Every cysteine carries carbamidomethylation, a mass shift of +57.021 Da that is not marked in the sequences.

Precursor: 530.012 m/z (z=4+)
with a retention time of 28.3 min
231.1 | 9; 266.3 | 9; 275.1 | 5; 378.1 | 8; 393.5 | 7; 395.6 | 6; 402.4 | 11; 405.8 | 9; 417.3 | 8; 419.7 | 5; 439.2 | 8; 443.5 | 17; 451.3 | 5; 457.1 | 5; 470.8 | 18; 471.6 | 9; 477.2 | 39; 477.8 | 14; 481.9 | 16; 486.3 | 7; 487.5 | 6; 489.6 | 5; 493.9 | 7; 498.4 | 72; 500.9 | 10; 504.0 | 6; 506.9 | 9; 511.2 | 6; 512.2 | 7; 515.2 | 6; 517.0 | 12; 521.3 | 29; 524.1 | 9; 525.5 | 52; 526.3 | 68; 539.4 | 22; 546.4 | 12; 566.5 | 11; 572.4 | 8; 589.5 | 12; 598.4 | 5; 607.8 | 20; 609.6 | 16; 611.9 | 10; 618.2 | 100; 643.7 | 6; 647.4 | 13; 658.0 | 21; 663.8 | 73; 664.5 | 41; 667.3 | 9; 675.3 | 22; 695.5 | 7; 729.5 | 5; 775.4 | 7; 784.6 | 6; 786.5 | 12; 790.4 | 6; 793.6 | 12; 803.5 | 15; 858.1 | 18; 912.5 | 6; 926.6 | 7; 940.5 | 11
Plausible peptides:
1) KHHEEEIHHHKEEIER (0.99)
Modified residues: none; Formula: C90H137N31O29; Stretches of unproven order: I14-R16
Identified fragments: 266.3 b2, 402.4 y6++, 405.8 y9+++, 417.3 y3, 439.2 b10+++, 443.5 y10+++ or b7-H2O++, 470.8 y7++, 481.9 b11+++, 525.5 parent-H2O++++, 539.4 y8++, 546.4 y4, 589.5 b9++, 607.8 y9++, 618.2 y14+++, 658.0 b10++, 663.8 y15+++, 664.5 y10++, 675.3 y5, 786.5 b12++ or y6-NH3, 790.4 b6, 793.6 y12++, 803.5 y6, 858.1 y13++, 926.6 y14++, 940.5 y7

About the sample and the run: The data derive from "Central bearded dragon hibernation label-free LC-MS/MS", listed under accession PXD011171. This sample is of Pogona vitticeps origin. Cleaved with trypsin. Acquired on Orbitrap Fusion Lumos. MS2 resolution: low (0.5 m/z tolerance).